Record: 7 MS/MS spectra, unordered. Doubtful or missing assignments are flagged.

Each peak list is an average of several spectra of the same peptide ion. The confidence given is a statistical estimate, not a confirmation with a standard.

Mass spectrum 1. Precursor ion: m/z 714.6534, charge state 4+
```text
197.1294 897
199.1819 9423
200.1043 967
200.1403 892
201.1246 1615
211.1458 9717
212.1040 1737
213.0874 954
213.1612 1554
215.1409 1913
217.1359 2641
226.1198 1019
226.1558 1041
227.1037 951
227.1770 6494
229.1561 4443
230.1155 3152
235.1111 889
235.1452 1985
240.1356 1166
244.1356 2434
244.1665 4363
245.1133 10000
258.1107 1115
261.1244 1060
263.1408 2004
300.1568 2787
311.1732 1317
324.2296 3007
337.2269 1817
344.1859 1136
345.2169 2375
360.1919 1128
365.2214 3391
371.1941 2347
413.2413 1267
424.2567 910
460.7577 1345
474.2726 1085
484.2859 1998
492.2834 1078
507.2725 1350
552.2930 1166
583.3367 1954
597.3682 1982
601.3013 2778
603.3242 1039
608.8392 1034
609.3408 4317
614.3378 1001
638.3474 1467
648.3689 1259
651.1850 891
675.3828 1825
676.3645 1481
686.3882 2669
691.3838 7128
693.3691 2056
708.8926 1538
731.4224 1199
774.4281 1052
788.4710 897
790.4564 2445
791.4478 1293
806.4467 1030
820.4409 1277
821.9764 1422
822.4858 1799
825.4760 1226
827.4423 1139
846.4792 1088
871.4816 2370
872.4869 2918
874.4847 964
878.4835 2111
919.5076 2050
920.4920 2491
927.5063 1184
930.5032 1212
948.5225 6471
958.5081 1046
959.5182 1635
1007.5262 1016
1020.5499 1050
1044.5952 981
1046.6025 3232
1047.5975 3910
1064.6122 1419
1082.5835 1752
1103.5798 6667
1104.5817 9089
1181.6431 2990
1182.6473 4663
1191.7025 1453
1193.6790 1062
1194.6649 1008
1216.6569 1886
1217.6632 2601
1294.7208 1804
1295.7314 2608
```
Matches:
  LILDAAPDLRIPATISF[Deamidated]VASVAQFTPK (highly likely)
Organism: Escherichia coli | Order not shown by the fragments: L3-A6, P7-I11, P12-F17, A19-S20, A22-Q23, P26-K27
Assignments:
244.17: y2 +PK
345.22: y3 +T
492.28: y4 +F
691.38: y6 +AQ
790.46: y7 +V
948.52: y9 +AS
1047.60: y10 +V
686.39: y26⁴⁺
227.18: b2 +LI
597.37: b6
1191.70: b11
1182.65: b23²⁺
226.16: y2-H2O
474.27: y4-H2O
603.32: y5-NH3
930.50: y9-H2O
791.45: b8-H2O
821.98: b16-H2O²⁺
822.49: b16-NH3²⁺
199.18: a2
240.14: int(AAP)
258.11: int(DAA)
300.16: int(LDA)
371.19: int(LDAA)
413.24: int(ILDA)

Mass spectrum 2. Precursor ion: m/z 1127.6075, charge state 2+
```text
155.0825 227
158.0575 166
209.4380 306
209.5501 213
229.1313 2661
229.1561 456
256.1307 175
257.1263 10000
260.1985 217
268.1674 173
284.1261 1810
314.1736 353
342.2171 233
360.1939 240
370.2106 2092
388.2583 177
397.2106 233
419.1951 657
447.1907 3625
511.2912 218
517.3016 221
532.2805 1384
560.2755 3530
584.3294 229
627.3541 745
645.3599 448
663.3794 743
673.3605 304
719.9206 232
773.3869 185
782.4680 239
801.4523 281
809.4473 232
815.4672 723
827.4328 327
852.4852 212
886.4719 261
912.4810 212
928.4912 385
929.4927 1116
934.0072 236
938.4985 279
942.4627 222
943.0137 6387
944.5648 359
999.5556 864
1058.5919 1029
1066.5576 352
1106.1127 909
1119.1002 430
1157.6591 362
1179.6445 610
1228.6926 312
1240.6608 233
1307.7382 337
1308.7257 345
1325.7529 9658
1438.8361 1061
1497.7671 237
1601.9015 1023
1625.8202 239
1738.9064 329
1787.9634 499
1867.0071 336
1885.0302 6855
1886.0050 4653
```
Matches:
  [Carbamyl]-GGVIPGEYIPAVDKGIQEQLK (almost certain)
Organism: Escherichia coli | Order not shown by the fragments: G1-G2, G6-E7, D13-K14, G15-I16, L20-K21
Assignments:
260.20: y2 +LK
388.26: y3 +Q
517.30: y4 +E
645.36: y5 +Q
815.47: y7 +GI
1058.59: y9 +DK
1157.66: y10 +V
1228.69: y11 +A
1325.75: y12 +P
663.38: y12²⁺
1438.84: y13 +I
719.92: y13²⁺
1601.90: y14 +Y
801.45: y14²⁺
1787.96: y16 +GE
1885.03: y17 +P
943.01: y17²⁺
999.56: y18²⁺ +I
158.06: b2 +[Carbamyl]-GG
257.13: b3 +V
370.21: b4 +I
627.35: y5-H2O
1307.74: y12-H2O
1308.73: y12-NH3
229.13: a3
342.22: a4
1119.10: precursor-NH3²⁺
155.08: int(PG)
268.17: int(IPG)
284.13: int(PGE)
397.21: int(IPGE)
447.19: int(PGEY)
511.29: int(PAVDK)
560.28: int(PGEYI)
1886.01: y17 M+1

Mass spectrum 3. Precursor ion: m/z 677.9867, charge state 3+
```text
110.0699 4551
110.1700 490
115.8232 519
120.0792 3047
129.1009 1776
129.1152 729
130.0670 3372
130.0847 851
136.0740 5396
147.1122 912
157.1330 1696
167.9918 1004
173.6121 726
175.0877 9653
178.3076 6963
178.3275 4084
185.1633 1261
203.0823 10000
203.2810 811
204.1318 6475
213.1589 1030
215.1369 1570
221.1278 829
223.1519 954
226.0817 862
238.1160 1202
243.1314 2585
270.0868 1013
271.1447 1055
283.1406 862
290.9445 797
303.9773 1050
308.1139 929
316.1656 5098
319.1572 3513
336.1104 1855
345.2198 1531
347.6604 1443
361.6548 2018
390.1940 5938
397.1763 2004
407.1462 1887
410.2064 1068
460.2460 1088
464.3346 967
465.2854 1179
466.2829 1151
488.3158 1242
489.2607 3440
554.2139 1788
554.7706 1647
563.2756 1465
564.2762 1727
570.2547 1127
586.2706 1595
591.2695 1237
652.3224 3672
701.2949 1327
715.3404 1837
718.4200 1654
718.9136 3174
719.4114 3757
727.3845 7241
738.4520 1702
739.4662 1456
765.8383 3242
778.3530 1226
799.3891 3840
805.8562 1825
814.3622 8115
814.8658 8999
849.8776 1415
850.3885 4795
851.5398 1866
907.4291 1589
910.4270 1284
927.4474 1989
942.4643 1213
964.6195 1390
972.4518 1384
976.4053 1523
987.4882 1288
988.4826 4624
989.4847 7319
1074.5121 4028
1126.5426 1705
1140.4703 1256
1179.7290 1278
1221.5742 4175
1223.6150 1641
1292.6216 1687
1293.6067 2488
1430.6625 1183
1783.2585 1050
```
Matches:
  MALAP[Oxidation]CHAFFQFYVADGK (more likely than not)
  MALAPCH[Oxidation]AFFQFYVADGK (less likely)
  M[Oxidation]ALAPCHAFFQFYVADGK (less likely)
Organism: Escherichia coli
Assignments (top candidate):
147.11: y1 +K
204.13: y2 +G
319.16: y3 +D
390.19: y4 +A
489.26: y5 +V
652.32: y6 +Y
799.39: y7 +F
927.45: y8 +Q
1074.51: y9 +F
1221.57: y10 +F
1292.62: y11 +A
715.34: y12²⁺ +H
203.08: b2 +MA
316.17: b3 +L
129.10: y1-H2O
130.08: y1-NH3
910.43: y8-NH3
814.36: y14-H2O²⁺
849.88: y15-H2O²⁺
361.65: b7-H2O²⁺
397.18: b8-H2O²⁺
175.09: a2
410.21: int(FYV)
110.07: H immonium
120.08: F immonium
136.07: Y immonium
814.87: y14-H2O²⁺ M+1
1293.61: y11 M+1

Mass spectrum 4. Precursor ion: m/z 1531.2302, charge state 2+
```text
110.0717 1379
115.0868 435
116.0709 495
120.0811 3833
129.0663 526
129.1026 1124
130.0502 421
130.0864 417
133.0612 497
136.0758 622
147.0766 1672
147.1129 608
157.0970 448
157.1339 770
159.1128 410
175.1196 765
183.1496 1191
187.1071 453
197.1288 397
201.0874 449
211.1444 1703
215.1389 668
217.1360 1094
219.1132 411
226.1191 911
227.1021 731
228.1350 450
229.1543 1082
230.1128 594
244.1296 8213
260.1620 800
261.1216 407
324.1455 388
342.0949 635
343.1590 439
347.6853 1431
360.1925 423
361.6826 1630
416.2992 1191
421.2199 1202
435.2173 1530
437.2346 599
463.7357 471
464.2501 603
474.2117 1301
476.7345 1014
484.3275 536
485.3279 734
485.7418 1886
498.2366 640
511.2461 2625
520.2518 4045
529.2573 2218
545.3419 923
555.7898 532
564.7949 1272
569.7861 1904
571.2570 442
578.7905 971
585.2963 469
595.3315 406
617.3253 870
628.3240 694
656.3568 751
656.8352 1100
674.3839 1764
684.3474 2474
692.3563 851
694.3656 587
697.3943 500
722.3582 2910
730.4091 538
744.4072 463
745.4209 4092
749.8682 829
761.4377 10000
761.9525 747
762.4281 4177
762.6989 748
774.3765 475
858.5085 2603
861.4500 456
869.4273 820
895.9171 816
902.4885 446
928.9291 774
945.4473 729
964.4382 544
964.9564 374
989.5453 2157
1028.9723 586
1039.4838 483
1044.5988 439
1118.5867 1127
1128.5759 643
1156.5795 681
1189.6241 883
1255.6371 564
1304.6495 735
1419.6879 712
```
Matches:
  ALDREHFTSVVGADQDDAEM[Oxidation]LAEELRK (almost certain)
Organism: Escherichia coli | Order not shown by the fragments: A1-E5, T8-V10, G12-A13, Q15-D17, L25-R26
Assignments:
147.11: y1 +K
416.30: y3 +LR
545.34: y4 +E
674.38: y5 +E
745.42: y6 +A
858.51: y7 +L
585.30: b5
722.36: b6 +H
869.43: b7 +F
1156.58: b10 +TSV
1255.64: b11 +V
692.36: b13²⁺ +GA
749.87: b14²⁺ +D
928.93: b17²⁺ +QDD
964.44: b18²⁺ +A
1028.97: b19²⁺ +E
129.10: y1-H2O
130.09: y1-NH3
157.13: a2
694.37: a6
1128.58: a10
228.14: int(VGA)
343.16: int(VGAD)
435.22: int(FTSV)
110.07: H immonium
120.08: F immonium

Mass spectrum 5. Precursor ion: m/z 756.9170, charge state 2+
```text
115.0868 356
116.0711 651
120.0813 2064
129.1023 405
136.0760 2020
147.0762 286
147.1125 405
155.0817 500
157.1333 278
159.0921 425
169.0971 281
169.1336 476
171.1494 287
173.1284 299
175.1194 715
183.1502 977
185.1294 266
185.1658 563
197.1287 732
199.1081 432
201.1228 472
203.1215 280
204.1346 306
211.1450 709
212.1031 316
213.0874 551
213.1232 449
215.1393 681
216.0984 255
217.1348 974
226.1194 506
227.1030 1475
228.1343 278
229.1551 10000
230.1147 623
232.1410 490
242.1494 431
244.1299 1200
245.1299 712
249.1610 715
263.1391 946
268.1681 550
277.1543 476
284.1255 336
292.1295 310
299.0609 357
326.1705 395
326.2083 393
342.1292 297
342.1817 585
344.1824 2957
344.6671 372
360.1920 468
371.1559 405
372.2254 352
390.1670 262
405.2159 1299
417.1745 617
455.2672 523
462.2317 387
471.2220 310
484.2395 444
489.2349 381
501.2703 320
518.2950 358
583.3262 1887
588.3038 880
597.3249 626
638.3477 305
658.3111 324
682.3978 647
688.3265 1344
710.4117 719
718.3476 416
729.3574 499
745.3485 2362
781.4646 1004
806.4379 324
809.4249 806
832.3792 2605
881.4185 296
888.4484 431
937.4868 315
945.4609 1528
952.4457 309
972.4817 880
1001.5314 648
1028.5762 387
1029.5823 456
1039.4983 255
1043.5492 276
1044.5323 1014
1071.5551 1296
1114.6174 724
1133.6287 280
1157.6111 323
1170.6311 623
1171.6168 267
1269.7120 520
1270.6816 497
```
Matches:
  ELLLVLSGPETEGR (almost certain)
Organism: Escherichia coli | Order not shown by the fragments: E1-L3, P9-E10, T11-E12
Assignments:
175.12: y1 +R
232.14: y2 +G
462.23: y4 +TE
688.33: y6 +PE
745.35: y7 +G
832.38: y8 +S
945.46: y9 +L
1044.53: y10 +V
1157.61: y11 +L
215.14: a2

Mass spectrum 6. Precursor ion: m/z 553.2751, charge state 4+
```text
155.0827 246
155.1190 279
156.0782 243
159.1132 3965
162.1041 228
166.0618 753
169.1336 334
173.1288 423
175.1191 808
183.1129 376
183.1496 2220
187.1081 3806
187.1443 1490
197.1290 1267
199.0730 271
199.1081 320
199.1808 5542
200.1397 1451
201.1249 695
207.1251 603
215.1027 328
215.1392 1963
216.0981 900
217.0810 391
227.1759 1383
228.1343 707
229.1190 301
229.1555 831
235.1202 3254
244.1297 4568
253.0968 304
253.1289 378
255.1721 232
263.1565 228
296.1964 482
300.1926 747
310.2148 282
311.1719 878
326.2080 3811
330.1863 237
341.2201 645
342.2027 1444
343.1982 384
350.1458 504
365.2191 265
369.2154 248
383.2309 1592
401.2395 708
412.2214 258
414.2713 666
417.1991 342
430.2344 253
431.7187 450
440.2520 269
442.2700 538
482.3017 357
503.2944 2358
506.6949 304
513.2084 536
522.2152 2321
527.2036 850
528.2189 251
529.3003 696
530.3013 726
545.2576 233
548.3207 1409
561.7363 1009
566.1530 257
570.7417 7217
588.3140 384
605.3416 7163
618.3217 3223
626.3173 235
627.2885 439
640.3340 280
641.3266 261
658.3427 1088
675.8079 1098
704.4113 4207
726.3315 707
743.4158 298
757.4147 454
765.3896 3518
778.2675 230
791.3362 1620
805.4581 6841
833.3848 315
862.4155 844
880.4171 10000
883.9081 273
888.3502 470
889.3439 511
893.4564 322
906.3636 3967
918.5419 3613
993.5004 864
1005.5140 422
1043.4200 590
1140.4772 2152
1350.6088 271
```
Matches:
  ITNITDVTPIPH[Phospho]NGC[Carbamidomethyl]RPPK (highly likely)
Organism: Escherichia coli | Order not shown by the fragments: I1-T2, N3-I4, T5-D6, T8-R16, P17-K19
Assignments:
341.22: y3 +PPK
215.14: b2 +IT
442.27: b4 +NI
658.34: b6 +TD
757.41: b7 +V
197.13: b2-H2O
311.17: b3-H2O
640.33: b6-H2O
641.33: b6-NH3
187.14: a2
414.27: a4

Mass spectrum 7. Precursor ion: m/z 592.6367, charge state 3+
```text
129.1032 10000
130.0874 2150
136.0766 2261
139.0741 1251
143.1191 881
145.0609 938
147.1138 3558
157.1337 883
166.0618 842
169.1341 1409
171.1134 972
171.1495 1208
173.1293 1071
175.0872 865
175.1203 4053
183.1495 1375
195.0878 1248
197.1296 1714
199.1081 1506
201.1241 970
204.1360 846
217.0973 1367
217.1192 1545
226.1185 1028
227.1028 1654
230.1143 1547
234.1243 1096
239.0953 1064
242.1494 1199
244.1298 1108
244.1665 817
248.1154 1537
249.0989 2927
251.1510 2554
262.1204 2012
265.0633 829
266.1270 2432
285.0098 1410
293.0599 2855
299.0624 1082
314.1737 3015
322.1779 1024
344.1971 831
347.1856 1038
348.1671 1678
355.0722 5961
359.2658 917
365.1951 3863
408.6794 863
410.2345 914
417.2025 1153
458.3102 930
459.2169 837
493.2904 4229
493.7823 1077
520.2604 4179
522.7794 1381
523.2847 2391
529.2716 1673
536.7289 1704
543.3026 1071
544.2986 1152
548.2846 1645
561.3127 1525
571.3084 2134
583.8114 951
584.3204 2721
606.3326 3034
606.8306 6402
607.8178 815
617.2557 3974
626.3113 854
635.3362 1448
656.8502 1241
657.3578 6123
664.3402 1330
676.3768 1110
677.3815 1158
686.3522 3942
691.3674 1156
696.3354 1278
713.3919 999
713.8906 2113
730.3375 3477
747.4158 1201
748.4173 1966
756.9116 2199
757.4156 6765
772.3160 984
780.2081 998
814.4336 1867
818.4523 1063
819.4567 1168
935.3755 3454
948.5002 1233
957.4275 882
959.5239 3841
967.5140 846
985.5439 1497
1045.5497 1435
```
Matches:
  GSDAKNLMSDGNVQIVK (highly likely)
Organism: Escherichia coli | Order not shown by the fragments: G1-S2, D3-K5, N6-L7, S9-V13, I15-V16
Assignments:
147.11: y1 +K
359.27: y3 +IV
244.17: y4²⁺ +Q
959.52: y9
145.06: b2 +GS
459.22: b5 +DAK
230.11: b5²⁺
686.35: b7 +NL
129.10: y1-H2O
130.09: y1-NH3

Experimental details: The biological material was derived from Escherichia coli. MS2 fragmentation method: HCD.